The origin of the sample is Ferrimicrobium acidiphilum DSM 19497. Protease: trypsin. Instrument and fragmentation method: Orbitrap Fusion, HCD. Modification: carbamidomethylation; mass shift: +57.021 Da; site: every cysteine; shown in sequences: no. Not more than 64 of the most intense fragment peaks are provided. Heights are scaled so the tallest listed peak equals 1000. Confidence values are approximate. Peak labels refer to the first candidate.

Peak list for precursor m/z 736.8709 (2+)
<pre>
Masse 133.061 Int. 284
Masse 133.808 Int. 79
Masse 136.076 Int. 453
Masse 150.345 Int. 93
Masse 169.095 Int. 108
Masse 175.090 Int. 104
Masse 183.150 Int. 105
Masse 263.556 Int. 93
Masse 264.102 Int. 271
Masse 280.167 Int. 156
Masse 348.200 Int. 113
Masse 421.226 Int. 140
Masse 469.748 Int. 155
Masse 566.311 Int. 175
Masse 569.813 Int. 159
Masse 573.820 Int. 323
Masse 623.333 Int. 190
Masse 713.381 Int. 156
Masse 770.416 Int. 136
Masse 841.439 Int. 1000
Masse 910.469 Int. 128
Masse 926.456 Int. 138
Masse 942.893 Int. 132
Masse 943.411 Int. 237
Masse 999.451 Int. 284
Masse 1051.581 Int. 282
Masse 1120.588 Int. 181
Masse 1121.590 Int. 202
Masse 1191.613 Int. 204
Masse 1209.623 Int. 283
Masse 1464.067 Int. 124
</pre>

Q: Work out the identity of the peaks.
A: 133.061 is y1; 264.102 is y2; 566.311 is b5; 713.381 is b6; 841.439 is b7; 421.226 is b7^2; 469.748 is b8^2; 1051.581 is b9; 569.813 is b10^2; 1209.623 is b11; 1120.588 is b10-18; 1121.590 is b10-17; 1191.613 is b11-18; 623.333 is internal PHIFQ

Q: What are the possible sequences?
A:
1. AFPHIFQPLSAMN | confident

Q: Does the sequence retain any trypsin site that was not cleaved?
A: None present.

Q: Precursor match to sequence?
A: m/z (calc) = 736.8714; error = -0.7 ppm.